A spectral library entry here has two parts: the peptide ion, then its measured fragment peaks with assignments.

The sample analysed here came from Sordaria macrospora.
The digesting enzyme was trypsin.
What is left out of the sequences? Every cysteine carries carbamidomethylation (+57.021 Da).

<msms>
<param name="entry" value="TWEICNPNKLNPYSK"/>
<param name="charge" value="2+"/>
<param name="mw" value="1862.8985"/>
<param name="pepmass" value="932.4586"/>
<productMz>494.261 417.178 288.135 1060.580 260.140 1334.652 1371.666 234.145 1370.663 1174.621 608.305 1577.788 1448.738 1447.735 1846.904 581.306 1219.616 1317.635 567.329 1284.604 900.964 530.263 482.237 721.386 1319.683 129.103 1083.519 1106.524 1256.614 841.408 187.087 789.400 348.156 1631.762 1043.562 1239.604 724.876 233.129 431.261 1383.690 954.485 1157.599 1283.613 340.200 397.210 1171.530 300.120 681.373 1560.758 804.336 849.488 147.113 132.081 882.437 476.254 1559.765 553.311 275.082 454.242 915.465 316.129 1170.527 257.117 780.392</productMz>
<intensity>100.0 90.5 83.7 71.4 60.8 47.4 44.2 42.4 40.4 32.4 30.1 29.9 20.5 20.1 19.5 19.3 18.2 17.0 16.9 16.4 16.3 14.8 13.7 12.8 12.0 11.8 11.6 11.6 11.4 11.0 10.7 10.5 10.4 10.3 10.2 10.0 9.9 9.4 8.4 8.1 8.0 8.0 7.7 7.2 7.2 7.2 7.2 7.2 7.1 7.1 6.7 6.5 6.4 6.4 6.2 6.0 6.0 6.0 5.9 5.8 5.7 5.6 5.5 5.3</intensity>
<label>"y4+" "b3+" "b2+" "y9+" "a2+" "y11+" "b11+ M+1" "y2+" "b11+" "y10+" "y5+" "" "y12+ M+1" "y12+" "" "" "" "y11-NH3+" "PNKLN internal" "" "" "b4+" "" "y6+" "" "y1-H2O+" "" "" "b10+" "" "" "" "PYS internal" "" "y9-NH3+" "" "" "" "" "" "" "y10-NH3+" "" "PNK internal" "y3+" "" "" "" "y13-NH3+ M+1" "b6+" "y7+" "y1+" "" "" "y4-H2O+" "y13-NH3+" "" "CN internal" "NPNK internal" "" "WE internal" "" "" "y13-NH3++"</label>
</msms>
Confidence: near certain, 99%